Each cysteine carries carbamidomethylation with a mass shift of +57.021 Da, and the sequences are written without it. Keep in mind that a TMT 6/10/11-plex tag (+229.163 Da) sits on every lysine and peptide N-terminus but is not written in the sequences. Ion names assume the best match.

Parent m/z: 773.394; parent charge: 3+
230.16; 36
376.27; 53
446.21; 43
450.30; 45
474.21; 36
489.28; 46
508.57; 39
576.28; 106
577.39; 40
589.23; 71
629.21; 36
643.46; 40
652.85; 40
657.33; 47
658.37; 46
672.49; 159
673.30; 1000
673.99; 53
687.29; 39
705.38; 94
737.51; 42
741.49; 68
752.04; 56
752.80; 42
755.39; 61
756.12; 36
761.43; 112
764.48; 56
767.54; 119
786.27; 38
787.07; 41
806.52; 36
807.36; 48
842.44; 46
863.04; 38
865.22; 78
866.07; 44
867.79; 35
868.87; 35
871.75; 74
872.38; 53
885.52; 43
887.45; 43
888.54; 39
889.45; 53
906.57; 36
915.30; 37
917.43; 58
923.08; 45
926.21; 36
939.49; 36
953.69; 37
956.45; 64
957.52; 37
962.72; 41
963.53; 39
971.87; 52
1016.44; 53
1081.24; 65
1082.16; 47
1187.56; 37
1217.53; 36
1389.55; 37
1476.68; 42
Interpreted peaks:
376.27 y1
446.21 a2
474.21 b2
489.28 y2
576.28 y3
577.39 y3 M+1
589.23 b3
673.30 b11-18^2
705.38 y4
767.54 p-18^3
786.27 b6-18
807.36 b13^2
842.44 y5
915.30 b15^2
917.43 b7
923.08 y15^2
939.49 y6-17
956.45 y6
957.52 y6 M+1
1016.44 b8
1476.68 b12
Best hit: EDDGASIVCSVNHESLK
Estimated confidence: almost certain
Calculated monoisotopic mass: 2317.1626 Da; Backbone bonds with an ion: 10 of 16; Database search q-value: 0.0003; Protein match: Cell adhesion molecule 3 (CADM3, Q8N126); Position in protein: 201-217; Order not fixed by the main ion series: E1-D2, G4-I7, C9-V11

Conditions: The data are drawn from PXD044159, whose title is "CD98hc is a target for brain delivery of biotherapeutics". Taxonomy: Homo sapiens. Digestion protease: trypsin. Acquisition details: instrument Orbitrap Fusion, fragmentation CID. MS2 resolution: low (0.5 m/z tolerance).